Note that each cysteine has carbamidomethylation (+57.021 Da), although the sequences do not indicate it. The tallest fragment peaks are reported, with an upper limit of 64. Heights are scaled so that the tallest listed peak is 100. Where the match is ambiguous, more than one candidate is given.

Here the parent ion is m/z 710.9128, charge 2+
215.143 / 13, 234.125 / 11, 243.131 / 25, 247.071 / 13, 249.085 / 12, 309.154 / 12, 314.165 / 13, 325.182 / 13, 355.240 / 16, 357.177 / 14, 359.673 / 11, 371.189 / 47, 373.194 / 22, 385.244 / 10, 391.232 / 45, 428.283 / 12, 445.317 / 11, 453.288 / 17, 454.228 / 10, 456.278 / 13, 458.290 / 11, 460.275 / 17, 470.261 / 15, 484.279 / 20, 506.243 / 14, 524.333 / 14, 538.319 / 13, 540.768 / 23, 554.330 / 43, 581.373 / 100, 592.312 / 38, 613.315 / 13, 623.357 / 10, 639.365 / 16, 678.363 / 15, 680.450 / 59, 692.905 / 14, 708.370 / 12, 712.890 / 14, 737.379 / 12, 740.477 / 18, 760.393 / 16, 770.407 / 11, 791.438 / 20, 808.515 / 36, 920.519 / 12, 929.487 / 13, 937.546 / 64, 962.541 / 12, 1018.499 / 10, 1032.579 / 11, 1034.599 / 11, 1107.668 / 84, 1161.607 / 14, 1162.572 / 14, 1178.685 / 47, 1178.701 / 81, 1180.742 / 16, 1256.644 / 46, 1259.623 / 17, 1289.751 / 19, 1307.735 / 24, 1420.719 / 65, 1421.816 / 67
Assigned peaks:
ion	m/z
y5	581.373
y6	680.450
y7	808.515
y8	937.546
y10	1107.668
y10²⁺	554.330
y11	1178.685
y12	1307.735
b2	243.131
b3	314.165
b4	371.189
b5	484.279
b6	613.315
b11	1161.607
y8-NH3	920.519
y8-H2O²⁺	460.275
a2	215.143
a5	456.278
int(EQV)	357.177
int(LEQV)	470.261
Possible peptides:
1) LEAGLEQVHLALK, 99%
PTMs: none
Calculated mass: 1419.8086 Da
Precursor mass error: +1.7 ppm
Share of listed intensity explained: 44%
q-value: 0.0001
Taxon: Homo sapiens
Neutral mass: 1419.811 Da
Residues whose order the peaks leave open: H9-A11, L12-K13

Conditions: The sample is from Homo sapiens. The study examines how metabolic syndrome relates to restenosis after stenting in peripheral arterial disease, profiling the proteome and lysine 2-hydroxyisobutyrylation (Khib) in human femoral artery tissue. Whole-proteome and Khib-modified peptide analyses were performed on restenotic vessels from patients with and without metabolic syndrome. Digested with trypsin. Recorded on timsTOF Pro. Multiply charged fragments may be listed at their singly charged m/z, since the data were charge-deconvoluted.